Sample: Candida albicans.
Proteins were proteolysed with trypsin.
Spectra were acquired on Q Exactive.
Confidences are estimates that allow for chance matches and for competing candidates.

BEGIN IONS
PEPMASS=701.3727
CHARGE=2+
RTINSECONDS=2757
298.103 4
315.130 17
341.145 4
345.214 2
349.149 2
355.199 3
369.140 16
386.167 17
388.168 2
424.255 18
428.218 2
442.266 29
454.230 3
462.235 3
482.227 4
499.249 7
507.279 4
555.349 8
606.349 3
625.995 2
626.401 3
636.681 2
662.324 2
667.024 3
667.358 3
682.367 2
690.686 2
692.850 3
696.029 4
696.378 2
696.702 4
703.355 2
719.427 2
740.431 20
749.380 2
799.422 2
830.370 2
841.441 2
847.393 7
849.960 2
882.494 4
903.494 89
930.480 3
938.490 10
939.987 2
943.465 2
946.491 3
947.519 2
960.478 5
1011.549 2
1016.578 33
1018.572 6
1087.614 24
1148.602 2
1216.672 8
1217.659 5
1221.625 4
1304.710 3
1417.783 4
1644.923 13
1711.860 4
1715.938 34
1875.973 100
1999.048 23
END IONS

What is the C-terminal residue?
It is lysine (K).

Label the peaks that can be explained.
345.214 [y3 +TPK], 442.266 [y4 +P], 555.349 [y5 +I], 740.431 [y7 +NA], 903.494 [y8 +Y], 1016.578 [y9 +I], 1087.614 [y10 +A], 315.130 [b3 +ANE], 386.167 [b4 +A], 499.249 [b5 +I], 847.393 [b8 +YNA], 960.478 [b9 +I], 424.255 [y4-H2O], 298.103 [b3-NH3], 369.140 [b4-NH3], 482.227 [b5-NH3], 830.370 [b8-NH3], 349.149 [int(YNA)], 462.235 [int(AIYN)]

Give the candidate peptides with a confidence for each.
1. ANEAIYNAIPTPK: very high
Another precursor seems to contribute: NLC[Carbamidomethyl]ANLIRHEYIVTTSAK/3 at m/z 701.71, with 388.168 [b3], 507.279 [y5], 606.349 [y6], 719.427 [y7], 882.494 [y8], 1148.602 [y10], 1417.783 [y12], 1715.938 [y15], 1875.973 [y16]